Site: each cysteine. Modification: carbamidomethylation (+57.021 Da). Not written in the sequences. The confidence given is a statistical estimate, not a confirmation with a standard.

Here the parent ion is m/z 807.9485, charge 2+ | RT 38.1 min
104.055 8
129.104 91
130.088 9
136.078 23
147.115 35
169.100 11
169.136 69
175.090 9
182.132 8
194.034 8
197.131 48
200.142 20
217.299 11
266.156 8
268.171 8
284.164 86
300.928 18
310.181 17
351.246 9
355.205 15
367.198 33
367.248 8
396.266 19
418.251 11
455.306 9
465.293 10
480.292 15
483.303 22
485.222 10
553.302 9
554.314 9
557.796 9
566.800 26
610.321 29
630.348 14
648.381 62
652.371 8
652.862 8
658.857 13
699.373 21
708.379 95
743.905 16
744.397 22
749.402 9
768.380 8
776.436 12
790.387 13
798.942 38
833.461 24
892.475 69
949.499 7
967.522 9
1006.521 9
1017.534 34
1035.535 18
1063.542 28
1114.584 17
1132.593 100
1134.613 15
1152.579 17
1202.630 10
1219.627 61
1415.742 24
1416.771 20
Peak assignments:
147.115 → y1
310.181 → y2
367.198 → y3
480.292 → y4
648.381 → y6
776.436 → y7
833.461 → y8
1035.535 → y9
1132.593 → y10
566.800 → y10^2+
1219.627 → y11
610.321 → y11^2+
1415.742 → y13
708.379 → y13^2+
743.905 → y14^2+
200.142 → b2
396.266 → b4
483.303 → b5
967.522 → b9
129.104 → y1-H2O
130.088 → y1-NH3
699.373 → y13-H2O^2+
182.132 → b2-H2O
465.293 → b5-H2O
949.499 → b9-H2O
455.306 → a5
798.942 → p-H2O^2+
169.100 → int(AP)
169.136 → int(PV-CO)
197.131 → int(PV)
268.171 → int(APV)
284.164 → int(PVS)
485.222 → int(PW[+15.9949]GQ)
136.078 → immonium Y
Rank 1: KAPVSPW[+15.9949]GQPALGYK
Confidence in the match: strong, 90%
Also possible: -
Calculated monoisotopic mass: 1613.8566 Da | Bonds covered: 12 of 14 | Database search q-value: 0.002 | Neutral mass: 1613.882 Da | Stretches of unproven order: P3-V4, P10-A11

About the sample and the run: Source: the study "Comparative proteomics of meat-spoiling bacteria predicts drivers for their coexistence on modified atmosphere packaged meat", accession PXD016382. Sample conditions: material: bacterial cells; medium: meat simulation medium; time: exponential growth phase. Digest: trypsin. Spectra from Q Exactive HF-X, fragmentation method HCD.